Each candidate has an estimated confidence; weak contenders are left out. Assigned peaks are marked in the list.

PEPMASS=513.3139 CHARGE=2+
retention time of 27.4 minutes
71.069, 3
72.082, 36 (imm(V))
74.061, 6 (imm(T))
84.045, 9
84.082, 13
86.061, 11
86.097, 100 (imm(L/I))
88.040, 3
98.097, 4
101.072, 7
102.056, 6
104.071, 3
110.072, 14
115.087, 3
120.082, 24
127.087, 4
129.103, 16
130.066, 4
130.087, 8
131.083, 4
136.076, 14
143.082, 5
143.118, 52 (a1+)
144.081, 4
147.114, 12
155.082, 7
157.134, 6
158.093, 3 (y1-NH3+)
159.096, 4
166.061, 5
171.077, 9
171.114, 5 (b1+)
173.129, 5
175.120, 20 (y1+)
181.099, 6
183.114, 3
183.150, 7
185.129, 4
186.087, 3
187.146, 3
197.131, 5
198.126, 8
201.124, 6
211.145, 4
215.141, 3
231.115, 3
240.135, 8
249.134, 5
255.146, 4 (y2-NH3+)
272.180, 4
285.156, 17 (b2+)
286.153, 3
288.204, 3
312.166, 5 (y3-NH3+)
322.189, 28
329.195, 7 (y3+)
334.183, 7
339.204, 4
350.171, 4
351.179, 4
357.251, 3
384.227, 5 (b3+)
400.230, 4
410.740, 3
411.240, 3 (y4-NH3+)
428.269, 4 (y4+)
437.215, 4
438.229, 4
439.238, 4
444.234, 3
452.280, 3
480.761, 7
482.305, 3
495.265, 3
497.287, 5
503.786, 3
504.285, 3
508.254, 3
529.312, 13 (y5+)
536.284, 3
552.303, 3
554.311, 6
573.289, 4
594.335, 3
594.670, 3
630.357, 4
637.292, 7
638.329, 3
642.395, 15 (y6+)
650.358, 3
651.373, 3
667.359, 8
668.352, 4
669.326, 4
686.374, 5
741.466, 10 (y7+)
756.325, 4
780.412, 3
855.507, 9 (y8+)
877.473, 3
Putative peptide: [+57.0215]-LNVITVGPR
Confidence in the match: 90%
Other possibilities: nothing close
Molecular formula: C45H80N14O13 | Calculated mass: 1024.6029 Da | Precursor mass error: +10.1 ppm | Matched intensity: 41% | Bond coverage: 7 of 8 | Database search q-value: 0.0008 | Protein match: Catalase (CAT, P04040) | Protein positions: 39-47 | Precursor neutral mass: 1024.613 Da | Stretches of unproven order: G7-P8

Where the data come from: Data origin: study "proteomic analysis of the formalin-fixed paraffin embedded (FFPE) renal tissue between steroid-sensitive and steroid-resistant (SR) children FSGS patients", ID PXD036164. The sample derives from Homo sapiens. Experimental condition: material: kidney biopsy, formalin-fixed paraffin-embedded; clinical group: focal segmental glomerulosclerosis (children). Cleaved with trypsin. MS2 spectra: HCD, acquired on Q Exactive HF.